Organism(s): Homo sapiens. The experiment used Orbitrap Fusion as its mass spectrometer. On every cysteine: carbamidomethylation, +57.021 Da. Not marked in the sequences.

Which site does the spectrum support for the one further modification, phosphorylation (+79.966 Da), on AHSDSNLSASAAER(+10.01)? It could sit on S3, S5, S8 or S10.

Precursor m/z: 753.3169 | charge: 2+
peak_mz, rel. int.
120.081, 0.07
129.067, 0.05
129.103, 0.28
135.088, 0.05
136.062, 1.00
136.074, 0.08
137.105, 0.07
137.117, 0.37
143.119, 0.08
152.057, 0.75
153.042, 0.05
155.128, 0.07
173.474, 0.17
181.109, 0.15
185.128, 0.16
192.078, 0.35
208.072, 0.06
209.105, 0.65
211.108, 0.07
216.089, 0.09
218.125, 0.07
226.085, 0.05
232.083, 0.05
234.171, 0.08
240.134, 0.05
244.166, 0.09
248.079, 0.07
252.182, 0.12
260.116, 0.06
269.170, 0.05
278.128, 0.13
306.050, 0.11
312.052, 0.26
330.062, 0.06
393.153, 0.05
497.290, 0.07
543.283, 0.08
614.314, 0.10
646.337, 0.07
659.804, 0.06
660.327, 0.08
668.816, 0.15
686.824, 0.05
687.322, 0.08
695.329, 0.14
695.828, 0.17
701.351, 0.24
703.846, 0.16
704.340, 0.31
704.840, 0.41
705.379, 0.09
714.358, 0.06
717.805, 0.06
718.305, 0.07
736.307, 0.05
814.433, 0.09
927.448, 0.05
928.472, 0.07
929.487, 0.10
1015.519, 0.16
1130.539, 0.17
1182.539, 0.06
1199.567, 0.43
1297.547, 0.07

It sits on S3: AHS(+79.97)DSNLSASAAER(+10.01). Checked against y10 at 1015.519 and y11 at 1130.539: S3 fits, no fit for S5. Evidence: y7 at 701.351, y10 at 1015.519 and y11 at 1130.539. Fits S3. Does not fit S8. A modification at S3 accounts for y7 at 701.351, y10 at 1015.519 and y11 at 1130.539, whereas one at S10 does not.

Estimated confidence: 0.99
Matched peaks: 181.109 [a2] | 185.128 [y1] | 209.105 [b2] | 278.128 [b3-H3PO4] | 393.153 [b4-H3PO4] | 543.283 [y5] | 614.314 [y6] | 668.816 [y13-H3PO4++] | 701.351 [y7] | 704.340 [p-H3PO4++] | 704.840 [p-H3PO4++ isotope] | 717.805 [y13++] | 718.305 [y13++ isotope] | 814.433 [y8] | 928.472 [y9] | 1015.519 [y10] | 1130.539 [y11] | 1199.567 [y12-H3PO4] | 1297.547 [y12]